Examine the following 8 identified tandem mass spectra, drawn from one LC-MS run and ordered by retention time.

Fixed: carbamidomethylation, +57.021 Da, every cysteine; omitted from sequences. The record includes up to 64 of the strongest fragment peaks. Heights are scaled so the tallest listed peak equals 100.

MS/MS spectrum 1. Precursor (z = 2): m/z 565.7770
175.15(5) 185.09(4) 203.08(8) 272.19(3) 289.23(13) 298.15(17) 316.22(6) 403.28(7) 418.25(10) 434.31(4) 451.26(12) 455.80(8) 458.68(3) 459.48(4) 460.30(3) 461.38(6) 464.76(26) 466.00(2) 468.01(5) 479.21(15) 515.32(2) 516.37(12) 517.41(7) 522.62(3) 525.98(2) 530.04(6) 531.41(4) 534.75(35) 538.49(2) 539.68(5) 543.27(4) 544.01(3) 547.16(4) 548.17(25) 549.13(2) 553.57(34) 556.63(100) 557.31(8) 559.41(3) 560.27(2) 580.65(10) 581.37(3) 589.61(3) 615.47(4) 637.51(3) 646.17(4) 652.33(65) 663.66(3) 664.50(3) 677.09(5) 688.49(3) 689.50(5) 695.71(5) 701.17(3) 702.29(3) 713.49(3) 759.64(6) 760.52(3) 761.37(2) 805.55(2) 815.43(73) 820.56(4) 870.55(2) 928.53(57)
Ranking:
- TTLYSFENR | 0.99
Elemental formula: C50H75N13O17
Explained intensity: 63%
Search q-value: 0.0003
Organism: Bacillus subtilis
Order not fixed by the main ion series: S5-F6, N8-R9
Assigned peaks: 289.23 y2 | 418.25 y3 | 652.33 y5 | 815.43 y6 | 928.53 y7 | 464.76 y7++ | 515.32 y8++ | 203.08 b2 | 316.22 b3 | 479.21 b4 | 713.49 b6 | 272.19 y2-NH3 | 185.09 b2-H2O | 298.15 b3-H2O | 451.26 a4 | 548.17 b5-H2O or y4-NH3 | 556.63 precursor-H2O++

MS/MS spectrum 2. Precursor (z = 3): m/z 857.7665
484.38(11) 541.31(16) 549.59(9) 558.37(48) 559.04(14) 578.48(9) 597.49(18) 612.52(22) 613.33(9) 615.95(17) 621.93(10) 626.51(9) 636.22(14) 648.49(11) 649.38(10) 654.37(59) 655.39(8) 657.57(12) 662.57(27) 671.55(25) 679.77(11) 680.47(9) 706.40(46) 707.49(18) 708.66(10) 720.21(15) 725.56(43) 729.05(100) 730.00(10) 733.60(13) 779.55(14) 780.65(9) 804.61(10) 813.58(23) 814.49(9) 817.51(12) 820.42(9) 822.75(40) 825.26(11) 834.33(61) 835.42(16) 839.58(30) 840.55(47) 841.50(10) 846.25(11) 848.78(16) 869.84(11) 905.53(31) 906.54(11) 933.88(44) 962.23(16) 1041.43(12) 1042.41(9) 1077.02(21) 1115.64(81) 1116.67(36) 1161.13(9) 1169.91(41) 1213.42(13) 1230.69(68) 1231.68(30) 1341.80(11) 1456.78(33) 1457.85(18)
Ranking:
- AVKEDHVYVNSVDPLAQGGTAWSK | 0.99
Elemental formula: C114H175N31O37
Explained intensity: 54%
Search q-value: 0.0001
Organism: Bacillus subtilis
Order not fixed by the main ion series: A1-H6, Y8-N10, P14-L15, G19-W22
Assigned peaks: 649.38 y6 | 706.40 y7 | 905.53 y9 | 1115.64 y11 | 558.37 y11++ | 1230.69 y12 | 615.95 y12++ | 680.47 b6 | 779.55 b7 | 578.48 b10++ | 621.93 b11++ | 1341.80 b12 | 671.55 b12++ | 1456.78 b13 | 729.05 b13++ | 869.84 b16++ | 933.88 b17++ | 962.23 b18++ | 1169.91 b22++ | 1213.42 b23++ | 662.57 b12-H2O++ | 707.49 y7 isotope | 780.65 b7 isotope | 906.54 y9 isotope | 1116.67 y11 isotope | 1231.68 y12 isotope | 1457.85 b13 isotope

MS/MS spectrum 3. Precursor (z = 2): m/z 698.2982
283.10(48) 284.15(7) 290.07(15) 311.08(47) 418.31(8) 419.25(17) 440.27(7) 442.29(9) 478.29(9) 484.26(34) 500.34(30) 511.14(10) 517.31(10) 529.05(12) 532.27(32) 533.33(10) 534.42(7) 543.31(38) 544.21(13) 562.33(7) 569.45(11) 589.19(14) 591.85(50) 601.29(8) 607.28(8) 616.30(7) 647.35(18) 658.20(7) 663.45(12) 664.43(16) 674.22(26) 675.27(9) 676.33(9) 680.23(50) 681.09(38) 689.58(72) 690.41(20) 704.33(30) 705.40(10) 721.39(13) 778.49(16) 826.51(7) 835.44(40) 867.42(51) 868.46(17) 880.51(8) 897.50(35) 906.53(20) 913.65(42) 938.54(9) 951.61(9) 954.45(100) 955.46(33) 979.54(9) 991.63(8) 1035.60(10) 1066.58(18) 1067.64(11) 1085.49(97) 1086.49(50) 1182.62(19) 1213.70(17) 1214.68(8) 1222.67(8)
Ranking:
- FYMSYGDIEDR | 0.99
Elemental formula: C62H86N14O21S
Explained intensity: 51%
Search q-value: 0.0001
Organism: Bacillus subtilis
Order not fixed by the main ion series: F1-Y2, D10-R11
Assigned peaks: 290.07 y2 | 419.25 y3 | 532.27 y4 | 647.35 y5 | 704.33 y6 | 867.42 y7 | 954.45 y8 | 1085.49 y9 | 543.31 y9++ | 311.08 b2 | 442.29 b3 | 511.14 b4-H2O | 674.22 b5-H2O | 283.10 a2 | 689.58 precursor-H2O++ | 533.33 y4 isotope | 675.27 b5-H2O isotope | 705.40 y6 isotope | 868.46 y7 isotope | 955.46 y8 isotope | 1086.49 y9 isotope

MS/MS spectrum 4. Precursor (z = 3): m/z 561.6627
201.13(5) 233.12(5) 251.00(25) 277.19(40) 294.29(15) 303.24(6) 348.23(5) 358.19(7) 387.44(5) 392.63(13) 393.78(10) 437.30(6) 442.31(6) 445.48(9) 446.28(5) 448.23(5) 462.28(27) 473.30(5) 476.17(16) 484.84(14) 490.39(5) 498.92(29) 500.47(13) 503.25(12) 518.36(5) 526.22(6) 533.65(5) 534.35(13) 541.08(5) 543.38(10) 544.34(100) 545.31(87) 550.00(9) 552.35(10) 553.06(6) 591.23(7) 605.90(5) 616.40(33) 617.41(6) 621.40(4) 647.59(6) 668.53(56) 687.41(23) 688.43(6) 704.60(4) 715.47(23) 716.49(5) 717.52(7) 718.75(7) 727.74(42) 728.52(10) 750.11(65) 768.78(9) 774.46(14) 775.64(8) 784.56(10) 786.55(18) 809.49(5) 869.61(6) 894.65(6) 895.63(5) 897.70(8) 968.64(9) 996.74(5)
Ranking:
- ALYPELPIAVINLEK | 0.99
Elemental formula: C80H131N17O22
Explained intensity: 38%
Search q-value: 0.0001
Organism: Bacillus subtilis
Order not fixed by the main ion series: A1-L2, P4-L6, N12-L13
Assigned peaks: 503.25 y4 | 616.40 y5 | 715.47 y6 | 786.55 y7 | 996.74 y9 | 498.92 y9++ | 668.53 y12++ | 750.11 y13++ | 348.23 b3 | 687.41 b6 | 784.56 b7 | 392.63 b7++ | 968.64 b9 | 484.84 b9++ | 534.35 b10++ | 704.60 b13++ | 768.78 b14++ | 617.41 y5 isotope | 688.43 b6 isotope | 716.49 y6 isotope

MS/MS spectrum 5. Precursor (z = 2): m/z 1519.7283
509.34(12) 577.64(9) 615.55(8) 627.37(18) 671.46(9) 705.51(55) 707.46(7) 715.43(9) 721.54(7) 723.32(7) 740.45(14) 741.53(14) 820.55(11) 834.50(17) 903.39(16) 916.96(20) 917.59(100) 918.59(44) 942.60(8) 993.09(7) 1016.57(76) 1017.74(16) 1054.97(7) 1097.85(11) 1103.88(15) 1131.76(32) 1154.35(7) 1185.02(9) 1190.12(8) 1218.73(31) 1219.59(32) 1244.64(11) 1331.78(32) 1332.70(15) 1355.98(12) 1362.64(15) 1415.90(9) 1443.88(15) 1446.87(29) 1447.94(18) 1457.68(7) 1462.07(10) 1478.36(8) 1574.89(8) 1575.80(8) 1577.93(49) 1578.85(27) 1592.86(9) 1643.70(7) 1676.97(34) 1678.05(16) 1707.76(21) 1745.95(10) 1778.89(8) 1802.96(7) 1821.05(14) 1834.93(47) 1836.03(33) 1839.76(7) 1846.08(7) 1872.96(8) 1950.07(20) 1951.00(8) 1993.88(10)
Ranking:
- VTEEVIYSPADGTVMDLSDVPDPVFSQK | 0.99
Elemental formula: C134H208N30O48S
Explained intensity: 72%
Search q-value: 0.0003
Organism: Bacillus subtilis
Order not fixed by the main ion series: V1-I6, S8-A10, G12-T13, P23-V24, F25-K28
Assigned peaks: 509.34 y4 | 705.51 y6 | 820.55 y7 | 917.59 y8 | 1016.57 y9 | 1131.76 y10 | 1218.73 y11 | 1331.78 y12 | 1446.87 y13 | 1577.93 y14 | 1676.97 y15 | 1834.93 y17 | 1950.07 y18 | 671.46 b6 | 834.50 b7 | 1362.64 b13 | 1592.86 b15 | 1707.76 b16 | 1821.05 b17 | 1244.64 b12-NH3 | 1443.88 b14-H2O | 1574.89 b15-H2O | 1802.96 b17-H2O | 918.59 y8 isotope | 1017.74 y9 isotope | 1332.70 y12 isotope | 1447.94 y13 isotope | 1575.80 b15-H2O isotope | 1578.85 y14 isotope | 1678.05 y15 isotope | 1836.03 y17 isotope | 1951.00 y18 isotope

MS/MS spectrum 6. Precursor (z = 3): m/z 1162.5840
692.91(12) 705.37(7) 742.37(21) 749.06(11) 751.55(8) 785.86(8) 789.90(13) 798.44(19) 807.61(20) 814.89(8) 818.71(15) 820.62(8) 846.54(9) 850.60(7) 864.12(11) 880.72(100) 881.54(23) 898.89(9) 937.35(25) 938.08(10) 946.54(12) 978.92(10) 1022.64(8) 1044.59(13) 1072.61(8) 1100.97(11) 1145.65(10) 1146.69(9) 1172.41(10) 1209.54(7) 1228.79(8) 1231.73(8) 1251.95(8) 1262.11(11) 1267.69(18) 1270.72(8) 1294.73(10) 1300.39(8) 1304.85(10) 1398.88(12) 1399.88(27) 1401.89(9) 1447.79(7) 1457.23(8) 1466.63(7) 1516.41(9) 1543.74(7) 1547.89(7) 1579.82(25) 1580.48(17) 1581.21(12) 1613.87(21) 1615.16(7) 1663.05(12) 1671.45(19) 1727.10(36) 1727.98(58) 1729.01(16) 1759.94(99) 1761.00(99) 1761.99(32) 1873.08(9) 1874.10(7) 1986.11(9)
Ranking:
- TAGVPIDDKEMELTLIPDQDTQEQIMNTIVK | 0.90
Elemental formula: C149H249N37O54S2
Explained intensity: 52%
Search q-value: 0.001
Organism: Bacillus subtilis
Order not fixed by the main ion series: T1-E12, Q19-D20, T21-E23, M26-K31
Assigned peaks: 705.37 y6 | 818.71 y7 | 946.54 y8 | 1304.85 y11 | 1547.89 y13 | 1663.05 y14 | 1759.94 y15 | 880.72 y15++ | 1873.08 y16 | 937.35 y16++ | 1986.11 y17 | 1100.97 y19++ | 1399.88 b13 | 1613.87 b15 | 807.61 b15++ | 1727.10 b16 | 864.12 b16++ | 1270.72 b23++ | 1401.89 y12-H2O | 751.55 b8-H2O | 1447.79 b26-H2O++ | 1761.00 y15 isotope | 1874.10 y16 isotope

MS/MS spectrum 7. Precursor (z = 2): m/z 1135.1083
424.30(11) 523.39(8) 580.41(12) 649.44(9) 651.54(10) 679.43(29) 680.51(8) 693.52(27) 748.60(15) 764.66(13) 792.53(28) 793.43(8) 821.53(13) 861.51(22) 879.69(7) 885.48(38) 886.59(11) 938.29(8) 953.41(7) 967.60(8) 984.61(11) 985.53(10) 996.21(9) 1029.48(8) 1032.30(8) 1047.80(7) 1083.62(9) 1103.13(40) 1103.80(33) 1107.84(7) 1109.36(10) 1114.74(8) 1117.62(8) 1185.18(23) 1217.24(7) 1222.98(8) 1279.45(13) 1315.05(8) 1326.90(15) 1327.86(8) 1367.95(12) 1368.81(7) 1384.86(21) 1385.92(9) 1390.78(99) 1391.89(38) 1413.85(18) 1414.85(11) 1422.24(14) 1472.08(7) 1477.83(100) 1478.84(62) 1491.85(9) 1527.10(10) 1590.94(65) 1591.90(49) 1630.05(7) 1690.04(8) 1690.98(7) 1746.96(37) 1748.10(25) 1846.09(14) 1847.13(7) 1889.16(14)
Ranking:
- VPAGVVGVISPFNFPFFLSM[Oxidation]K | 0.90
Elemental formula: C111H165N23O26S
Explained intensity: 64%
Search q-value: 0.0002
Organism: Bacillus subtilis
Order not fixed by the main ion series: V1-V5, P11-F14, P15-L18, S19-K21
Assigned peaks: 885.48 y7 | 1390.78 y11 | 1477.83 y12 | 1590.94 y13 | 1690.04 y14 | 1746.96 y15 | 1846.09 y16 | 424.30 b5 | 523.39 b6 | 580.41 b7 | 679.43 b8 | 792.53 b9 | 879.69 b10 | 1384.86 b14 | 1889.16 b18 | 861.51 b10-H2O | 651.54 a8 | 764.66 a9 | 680.51 b8 isotope | 793.43 b9 isotope | 886.59 y7 isotope | 1385.92 b14 isotope | 1391.89 y11 isotope | 1478.84 y12 isotope | 1591.90 y13 isotope | 1690.98 y14 isotope | 1748.10 y15 isotope | 1847.13 y16 isotope

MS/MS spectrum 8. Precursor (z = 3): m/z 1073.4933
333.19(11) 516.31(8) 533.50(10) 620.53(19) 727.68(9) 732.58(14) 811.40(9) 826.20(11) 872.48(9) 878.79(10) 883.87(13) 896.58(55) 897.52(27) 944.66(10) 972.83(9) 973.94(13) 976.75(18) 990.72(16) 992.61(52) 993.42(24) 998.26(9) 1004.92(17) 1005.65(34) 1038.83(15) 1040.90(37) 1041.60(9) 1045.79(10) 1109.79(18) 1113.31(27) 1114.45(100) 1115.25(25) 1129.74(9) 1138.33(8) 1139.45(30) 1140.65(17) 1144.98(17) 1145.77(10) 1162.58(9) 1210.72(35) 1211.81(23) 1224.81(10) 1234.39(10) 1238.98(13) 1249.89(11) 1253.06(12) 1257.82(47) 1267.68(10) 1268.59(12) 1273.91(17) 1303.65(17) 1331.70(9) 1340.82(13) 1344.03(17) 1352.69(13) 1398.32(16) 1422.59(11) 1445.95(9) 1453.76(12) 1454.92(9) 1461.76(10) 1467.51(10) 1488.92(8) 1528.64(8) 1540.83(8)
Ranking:
- LPDFAGDYIFAGPWQSGGDDGGVFESSIWK | 0.90
Elemental formula: C150H204N34O46
Explained intensity: 47%
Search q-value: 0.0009
Organism: Bacillus subtilis
Order not fixed by the main ion series: L1-I9, P13-Q15, G17-D19, G21-V23, F24-E25, S27-I28, W29-K30
Assigned peaks: 333.19 y2 | 533.50 y4 | 620.53 y5 | 896.58 y7 | 1109.79 y10 | 1224.81 y11 | 1453.76 y14 | 727.68 y14++ | 1540.83 y15 | 976.75 y18++ | 1040.90 y20++ | 1114.45 y21++ | 992.61 b9 | 1210.72 b11 | 1267.68 b12 | 883.87 b16++ | 998.26 b19++ | 1344.03 b26++ | 897.52 y7 isotope | 993.42 b9 isotope | 1211.81 b11 isotope | 1454.92 y14 isotope

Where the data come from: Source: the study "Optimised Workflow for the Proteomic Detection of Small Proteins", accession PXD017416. The sample comes from Bacillus subtilis subsp. subtilis str. 168. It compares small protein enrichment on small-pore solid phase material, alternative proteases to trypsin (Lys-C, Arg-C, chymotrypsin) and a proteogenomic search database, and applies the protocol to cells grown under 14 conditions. The peptides result from digestion with trypsin. Fragmentation technique: CID. Fragment masses are of low resolution, good to about 0.5 m/z.